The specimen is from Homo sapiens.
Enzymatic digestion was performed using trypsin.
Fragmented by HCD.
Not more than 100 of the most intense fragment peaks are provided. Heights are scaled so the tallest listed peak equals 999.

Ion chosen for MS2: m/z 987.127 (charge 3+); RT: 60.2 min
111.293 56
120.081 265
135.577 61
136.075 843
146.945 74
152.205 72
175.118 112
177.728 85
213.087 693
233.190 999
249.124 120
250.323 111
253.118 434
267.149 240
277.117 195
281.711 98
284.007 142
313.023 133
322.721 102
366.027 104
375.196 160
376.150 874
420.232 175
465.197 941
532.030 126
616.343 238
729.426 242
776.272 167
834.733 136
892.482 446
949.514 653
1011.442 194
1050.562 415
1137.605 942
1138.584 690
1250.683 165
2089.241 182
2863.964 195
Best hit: FFEEAFQQDM[Oxidation]EQYLSTGYLQIAER (0.90)
Chemical formula: C133H191N31O44S
Cleavages seen: 9 of 23
Residues whose order the peaks leave open: F1-Y13, Q20-I21, A22-E23
Marked peaks: 120.08: imm(F) | 136.08: imm(Y) | 175.12: y1 | 267.15: a2 | 375.20: y3 | 616.34: y5 | 729.43: y6 | 892.48: y7 | 949.51: y8 | 1050.56: y9 | 1137.61: y10 | 1250.68: y11